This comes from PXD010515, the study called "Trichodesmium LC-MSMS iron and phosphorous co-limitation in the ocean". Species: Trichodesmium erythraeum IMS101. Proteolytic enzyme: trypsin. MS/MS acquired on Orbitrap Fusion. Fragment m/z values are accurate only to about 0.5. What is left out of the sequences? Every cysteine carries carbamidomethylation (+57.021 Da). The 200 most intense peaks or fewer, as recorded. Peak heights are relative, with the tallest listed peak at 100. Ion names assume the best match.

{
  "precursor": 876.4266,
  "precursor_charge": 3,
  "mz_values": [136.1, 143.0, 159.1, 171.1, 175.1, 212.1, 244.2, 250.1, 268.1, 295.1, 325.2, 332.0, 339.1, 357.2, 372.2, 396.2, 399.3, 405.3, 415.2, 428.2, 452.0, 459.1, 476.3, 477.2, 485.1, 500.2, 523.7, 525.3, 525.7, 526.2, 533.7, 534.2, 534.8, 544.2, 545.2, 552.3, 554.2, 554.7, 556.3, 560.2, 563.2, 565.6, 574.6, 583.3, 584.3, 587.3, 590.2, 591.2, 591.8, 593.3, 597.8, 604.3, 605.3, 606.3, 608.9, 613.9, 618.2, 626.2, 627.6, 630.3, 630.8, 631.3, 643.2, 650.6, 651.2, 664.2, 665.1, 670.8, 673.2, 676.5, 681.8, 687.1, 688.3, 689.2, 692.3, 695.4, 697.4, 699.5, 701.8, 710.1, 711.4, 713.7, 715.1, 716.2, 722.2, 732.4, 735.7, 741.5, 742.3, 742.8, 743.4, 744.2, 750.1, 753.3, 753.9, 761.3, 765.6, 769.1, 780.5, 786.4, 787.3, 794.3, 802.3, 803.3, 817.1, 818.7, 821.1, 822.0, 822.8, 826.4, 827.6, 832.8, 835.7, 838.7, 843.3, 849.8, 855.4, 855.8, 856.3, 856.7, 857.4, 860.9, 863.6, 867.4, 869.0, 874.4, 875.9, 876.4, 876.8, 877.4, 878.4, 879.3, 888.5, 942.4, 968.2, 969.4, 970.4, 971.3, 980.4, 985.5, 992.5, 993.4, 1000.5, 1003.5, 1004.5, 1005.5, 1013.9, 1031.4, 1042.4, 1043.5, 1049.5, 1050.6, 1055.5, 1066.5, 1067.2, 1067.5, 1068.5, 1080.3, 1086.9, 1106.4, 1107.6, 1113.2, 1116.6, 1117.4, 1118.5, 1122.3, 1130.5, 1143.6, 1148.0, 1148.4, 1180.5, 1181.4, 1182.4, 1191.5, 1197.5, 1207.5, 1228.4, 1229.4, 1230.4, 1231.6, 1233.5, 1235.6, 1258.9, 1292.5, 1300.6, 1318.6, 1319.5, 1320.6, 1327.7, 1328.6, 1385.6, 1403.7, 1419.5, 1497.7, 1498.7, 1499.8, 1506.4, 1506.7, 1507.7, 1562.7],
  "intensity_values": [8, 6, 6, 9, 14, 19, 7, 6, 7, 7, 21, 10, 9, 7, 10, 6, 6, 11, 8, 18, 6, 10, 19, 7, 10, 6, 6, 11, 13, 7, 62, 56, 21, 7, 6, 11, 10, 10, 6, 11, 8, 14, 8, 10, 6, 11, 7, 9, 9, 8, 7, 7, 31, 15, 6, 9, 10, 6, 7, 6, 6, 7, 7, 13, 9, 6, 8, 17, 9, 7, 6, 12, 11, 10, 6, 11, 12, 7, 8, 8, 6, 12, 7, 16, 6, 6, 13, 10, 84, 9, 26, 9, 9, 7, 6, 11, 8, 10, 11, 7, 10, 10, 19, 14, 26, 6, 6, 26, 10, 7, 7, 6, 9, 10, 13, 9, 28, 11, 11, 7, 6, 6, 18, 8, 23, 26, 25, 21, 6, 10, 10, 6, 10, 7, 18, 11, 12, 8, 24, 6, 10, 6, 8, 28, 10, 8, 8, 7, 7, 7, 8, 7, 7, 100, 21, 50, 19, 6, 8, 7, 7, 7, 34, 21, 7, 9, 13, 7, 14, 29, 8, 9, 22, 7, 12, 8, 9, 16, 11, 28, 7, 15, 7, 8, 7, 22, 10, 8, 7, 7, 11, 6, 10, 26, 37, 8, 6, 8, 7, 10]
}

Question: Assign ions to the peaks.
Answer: 175.1 y1 | 405.3 y3 | 476.3 y4 | 605.3 y5 | 742.3 y6 | 855.4 y7 | 1066.5 y9 | 533.7 y9^2 | 1181.4 y10 | 1328.6 y11 | 822.0 y14^2 | 171.1 b2 | 357.2 b4 | 985.5 b9 | 1042.4 b10 | 650.6 b12^2 | 587.3 y5-18 | 1049.5 y9-17 | 339.1 b4-18 | 143.0 a2 | 477.2 y4+i | 606.3 y5+i | 1050.6 y9-17+i

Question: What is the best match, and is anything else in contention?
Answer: LGVSVM[+15.9949]RPEGQEFDPNLHEAVMR
Estimated confidence: firm